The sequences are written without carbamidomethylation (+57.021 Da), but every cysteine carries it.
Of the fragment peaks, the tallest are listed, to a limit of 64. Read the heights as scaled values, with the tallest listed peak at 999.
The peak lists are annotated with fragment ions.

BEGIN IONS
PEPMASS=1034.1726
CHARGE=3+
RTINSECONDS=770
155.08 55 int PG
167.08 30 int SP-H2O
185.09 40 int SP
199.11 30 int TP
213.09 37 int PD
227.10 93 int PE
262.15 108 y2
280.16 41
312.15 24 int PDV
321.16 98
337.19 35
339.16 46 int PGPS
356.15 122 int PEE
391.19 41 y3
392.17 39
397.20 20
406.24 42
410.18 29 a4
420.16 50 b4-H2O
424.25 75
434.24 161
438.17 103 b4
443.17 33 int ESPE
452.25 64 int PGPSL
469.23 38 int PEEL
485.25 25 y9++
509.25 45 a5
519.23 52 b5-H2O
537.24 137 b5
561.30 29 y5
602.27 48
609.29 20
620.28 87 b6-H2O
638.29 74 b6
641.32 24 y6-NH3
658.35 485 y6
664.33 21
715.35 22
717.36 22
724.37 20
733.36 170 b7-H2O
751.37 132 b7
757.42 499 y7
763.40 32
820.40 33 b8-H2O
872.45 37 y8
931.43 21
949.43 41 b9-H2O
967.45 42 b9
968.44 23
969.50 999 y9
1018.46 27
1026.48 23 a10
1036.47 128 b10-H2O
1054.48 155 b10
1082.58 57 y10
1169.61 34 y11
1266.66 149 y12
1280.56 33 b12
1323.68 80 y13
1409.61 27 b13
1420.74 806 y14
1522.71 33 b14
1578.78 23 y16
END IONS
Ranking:
1. ENGHVTISESPEELGTPGPSLPDVPGIESR [99%]
Chemical formula: C132H210N36O50; Error: -1.2 ppm; Bonds covered: 21 of 29

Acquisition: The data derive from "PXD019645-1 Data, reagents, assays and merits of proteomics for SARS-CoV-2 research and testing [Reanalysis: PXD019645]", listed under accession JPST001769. Proteins were proteolysed with trypsin. The experiment used Orbitrap Fusion Lumos as its mass spectrometer.